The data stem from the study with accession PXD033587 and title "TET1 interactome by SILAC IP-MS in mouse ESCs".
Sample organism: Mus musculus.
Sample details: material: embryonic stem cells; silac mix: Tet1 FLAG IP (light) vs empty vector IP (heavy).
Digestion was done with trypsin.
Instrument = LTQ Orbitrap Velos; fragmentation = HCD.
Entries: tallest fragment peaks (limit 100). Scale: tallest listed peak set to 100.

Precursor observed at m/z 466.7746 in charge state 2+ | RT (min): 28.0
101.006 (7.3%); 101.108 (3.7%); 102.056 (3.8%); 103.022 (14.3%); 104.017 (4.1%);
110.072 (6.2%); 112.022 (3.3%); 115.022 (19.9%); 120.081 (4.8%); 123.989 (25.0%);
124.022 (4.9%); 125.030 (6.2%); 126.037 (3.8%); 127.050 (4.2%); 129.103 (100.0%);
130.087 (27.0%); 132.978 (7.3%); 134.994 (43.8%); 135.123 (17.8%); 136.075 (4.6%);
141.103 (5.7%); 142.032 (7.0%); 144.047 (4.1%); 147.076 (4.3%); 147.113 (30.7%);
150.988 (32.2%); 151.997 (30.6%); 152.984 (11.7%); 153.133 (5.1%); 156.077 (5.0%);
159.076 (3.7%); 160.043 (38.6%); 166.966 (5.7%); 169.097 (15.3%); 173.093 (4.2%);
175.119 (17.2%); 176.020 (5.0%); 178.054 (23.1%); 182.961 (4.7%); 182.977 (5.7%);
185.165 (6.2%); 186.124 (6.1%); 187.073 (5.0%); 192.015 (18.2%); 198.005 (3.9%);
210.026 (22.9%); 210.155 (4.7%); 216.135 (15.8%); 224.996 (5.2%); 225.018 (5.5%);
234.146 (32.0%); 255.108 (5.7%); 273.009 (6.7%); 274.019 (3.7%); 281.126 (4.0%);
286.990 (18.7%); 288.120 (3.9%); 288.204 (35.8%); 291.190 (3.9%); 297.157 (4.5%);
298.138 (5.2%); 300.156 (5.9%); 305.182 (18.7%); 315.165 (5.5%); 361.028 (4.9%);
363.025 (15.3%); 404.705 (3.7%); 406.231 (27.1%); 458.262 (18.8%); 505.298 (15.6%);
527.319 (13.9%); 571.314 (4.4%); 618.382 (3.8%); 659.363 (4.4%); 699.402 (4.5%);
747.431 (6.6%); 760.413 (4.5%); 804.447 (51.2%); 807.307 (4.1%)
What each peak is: {"y1": 147.113, "y2": 234.146, "y3": 305.182, "y4": 406.231, "y5": 505.298, "y6": 618.382, "y7": 747.431, "y8": 804.447, "b2": 186.124, "b3": 315.165, "b5": 527.319, "b7": 699.402, "y1-18": 129.103, "y1-17": 130.087, "y2-18": 216.135, "b2-17": 169.097, "b3-18": 297.157, "b3-17": 298.138, "a1": 101.108, "precursor-17^2": 458.262, "int GEL": 300.156, "imm. E": 102.056}
Best candidate: KGELVTASK, probability 99%
Molecular formula: C40H73N11O14; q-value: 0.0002; Source protein: Alpha-adducin (Add1, E9Q1K3); Location: 564-572; Organism: Mus musculus; Neutral mass: 931.535 Da